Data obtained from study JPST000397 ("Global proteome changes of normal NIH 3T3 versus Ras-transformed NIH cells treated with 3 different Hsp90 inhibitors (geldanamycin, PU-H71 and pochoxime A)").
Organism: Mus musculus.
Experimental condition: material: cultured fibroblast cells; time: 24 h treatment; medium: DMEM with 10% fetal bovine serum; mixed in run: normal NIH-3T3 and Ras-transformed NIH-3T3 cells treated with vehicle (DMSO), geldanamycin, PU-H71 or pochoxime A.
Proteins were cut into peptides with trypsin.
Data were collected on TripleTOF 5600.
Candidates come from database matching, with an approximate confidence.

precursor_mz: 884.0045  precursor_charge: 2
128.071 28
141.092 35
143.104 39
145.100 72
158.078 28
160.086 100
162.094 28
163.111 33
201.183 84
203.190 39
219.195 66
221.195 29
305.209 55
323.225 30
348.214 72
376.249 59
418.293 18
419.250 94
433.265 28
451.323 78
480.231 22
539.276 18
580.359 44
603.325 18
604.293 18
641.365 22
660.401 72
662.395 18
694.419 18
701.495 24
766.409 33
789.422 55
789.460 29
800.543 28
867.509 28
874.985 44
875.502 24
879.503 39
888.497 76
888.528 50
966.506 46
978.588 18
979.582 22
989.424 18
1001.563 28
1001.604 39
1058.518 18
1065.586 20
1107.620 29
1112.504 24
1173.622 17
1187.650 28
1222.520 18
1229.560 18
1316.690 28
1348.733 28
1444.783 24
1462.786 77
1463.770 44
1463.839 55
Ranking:
* (itraq8)-NLQEVLGEEK(itraq8): 99%
Molecular formula: C63[13C]14H131N19[15N]2O25; Theoretical neutral mass: 1766.0035 Da; Precursor mass error: -5.1 ppm; Bonds covered: 7 of 9; Protein's organism: Mus musculus; Observed mass: 1765.994 Da; Order not fixed by the main ion series: L2-Q3, G7-E8
Peaks accounted for:
128.071 28 ?
141.092 35 ?
143.104 39 ?
145.100 72 ?
158.078 28 ?
160.086 100 ?
162.094 28 ?
163.111 33 ?
201.183 84 ?
203.190 39 ?
219.195 66 ?
221.195 29 ?
305.209 55 tag ion
323.225 30 ?
348.214 72 ?
376.249 59 ?
418.293 18 ?
419.250 94 b1
433.265 28 ?
451.323 78 y1
480.231 22 ?
539.276 18 ?
580.359 44 y2
603.325 18 ?
604.293 18 ?
641.365 22 ?
660.401 72 b3
662.395 18 ?
694.419 18 ?
701.495 24 ?
766.409 33 ?
789.422 55 ?
789.460 29 ?
800.543 28 ?
867.509 28 ?
874.985 44 ?
875.502 24 parent-17^2
879.503 39 y5
888.497 76 b5
888.528 50 ?
966.506 46 ?
978.588 18 y6
979.582 22 ?
989.424 18 ?
1001.563 28 ?
1001.604 39 b6
1058.518 18 ?
1065.586 20 ?
1107.620 29 y7
1112.504 24 ?
1173.622 17 ?
1187.650 28 b8
1222.520 18 ?
1229.560 18 ?
1316.690 28 b9
1348.733 28 ?
1444.783 24 ?
1462.786 77 ?
1463.770 44 ?
1463.839 55 ?